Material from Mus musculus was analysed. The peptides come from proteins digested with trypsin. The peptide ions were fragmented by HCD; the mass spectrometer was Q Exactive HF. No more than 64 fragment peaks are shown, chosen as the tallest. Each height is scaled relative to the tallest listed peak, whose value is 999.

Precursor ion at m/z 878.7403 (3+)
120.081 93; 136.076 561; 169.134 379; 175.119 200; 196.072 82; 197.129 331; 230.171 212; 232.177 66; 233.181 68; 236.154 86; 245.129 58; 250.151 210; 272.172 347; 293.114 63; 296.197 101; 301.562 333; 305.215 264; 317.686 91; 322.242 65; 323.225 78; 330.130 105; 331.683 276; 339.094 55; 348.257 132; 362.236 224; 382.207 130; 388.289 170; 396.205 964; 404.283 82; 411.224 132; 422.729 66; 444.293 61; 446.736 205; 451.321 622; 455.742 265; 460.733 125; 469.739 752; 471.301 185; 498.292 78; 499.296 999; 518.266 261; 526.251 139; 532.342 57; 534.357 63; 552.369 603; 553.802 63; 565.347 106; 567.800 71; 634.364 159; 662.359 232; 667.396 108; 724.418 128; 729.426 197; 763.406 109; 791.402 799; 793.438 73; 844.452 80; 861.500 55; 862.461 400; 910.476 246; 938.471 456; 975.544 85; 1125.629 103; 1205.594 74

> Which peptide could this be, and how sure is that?
- (tmtpro)-GHYEFPVVDDLS(ph)S(ph)GDTK(tmtpro) (0.99)

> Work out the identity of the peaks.
451.321 y1, 552.369 y2, 667.396 y3, 724.418 y4, 362.236 b1, 499.296 b2, 250.151 b2^2, 662.359 b3, 331.683 b3^2, 791.402 b4, 396.205 b4^2, 938.471 b5, 469.739 b5^2, 518.266 b6^2, 567.800 b7^2, 534.357 y2-18, 793.438 y5-98, 460.733 b5-18^2, 471.301 a2, 634.364 a3, 763.406 a4, 910.476 a5, 169.134 internal PV-28, 197.129 internal PV, 245.129 internal FP, 293.114 internal YE, 296.197 internal PVV, 330.130 internal VDD, 411.224 internal PVVD, 526.251 internal PVVDD, 120.081 immonium F, 136.076 immonium Y, 305.215 tag ion

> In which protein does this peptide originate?
UPF0606 protein KIAA1549 (Kiaa1549, Q68FD9), residues 1532 to 1548 (shared; other genes: 1).

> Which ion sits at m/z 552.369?
Assignment for m/z 552.369: y2, i.e. the last 2 residues (TK), charge 1+.

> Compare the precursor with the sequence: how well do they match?
A theoretical m/z of 878.7389 puts the error at +1.6 ppm.

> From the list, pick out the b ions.
b1, b2, b3, b4, b5, b6 and b7.